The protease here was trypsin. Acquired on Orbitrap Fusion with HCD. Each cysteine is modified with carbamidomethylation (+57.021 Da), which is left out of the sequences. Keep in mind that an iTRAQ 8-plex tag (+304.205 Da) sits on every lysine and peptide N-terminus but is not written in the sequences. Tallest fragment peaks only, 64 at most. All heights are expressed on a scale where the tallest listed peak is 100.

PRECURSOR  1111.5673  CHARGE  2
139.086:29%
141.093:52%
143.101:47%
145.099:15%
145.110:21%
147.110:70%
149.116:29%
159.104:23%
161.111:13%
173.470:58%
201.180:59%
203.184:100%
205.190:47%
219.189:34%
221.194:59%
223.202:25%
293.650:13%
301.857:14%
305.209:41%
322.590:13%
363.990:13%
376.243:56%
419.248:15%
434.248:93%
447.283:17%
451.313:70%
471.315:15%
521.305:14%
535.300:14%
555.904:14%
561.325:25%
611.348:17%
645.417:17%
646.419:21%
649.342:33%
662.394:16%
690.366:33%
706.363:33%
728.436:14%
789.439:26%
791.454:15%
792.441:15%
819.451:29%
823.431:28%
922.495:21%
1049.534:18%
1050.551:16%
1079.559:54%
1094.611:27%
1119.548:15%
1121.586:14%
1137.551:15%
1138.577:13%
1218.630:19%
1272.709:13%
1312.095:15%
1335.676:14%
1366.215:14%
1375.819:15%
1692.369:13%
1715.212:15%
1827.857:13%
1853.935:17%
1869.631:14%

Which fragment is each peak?
305.21 intact tag
434.25 b1
451.31 y1
535.30 b2
611.35 y2
649.34 b3
706.36 b4
791.45 a5
819.45 b5
922.50 y5-CH4SO
1050.55 b8
1079.56 p-CH4SO++
1119.55 b9-H2O
1137.55 b9
1218.63 b10-H2O
1335.68 b11

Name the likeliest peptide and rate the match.
ETNGLSGSSVVM(ox)ECK
How sure: 0.99
Next best: none close

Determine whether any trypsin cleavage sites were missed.
No.

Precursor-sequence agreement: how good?
The m/z calculates to 1111.5663, so the error is +0.9 ppm.

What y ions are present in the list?
y1 and y2.

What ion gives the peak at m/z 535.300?
At m/z 535.300 the ion is b2, which denotes the first 2 residues (ET), charge 1+.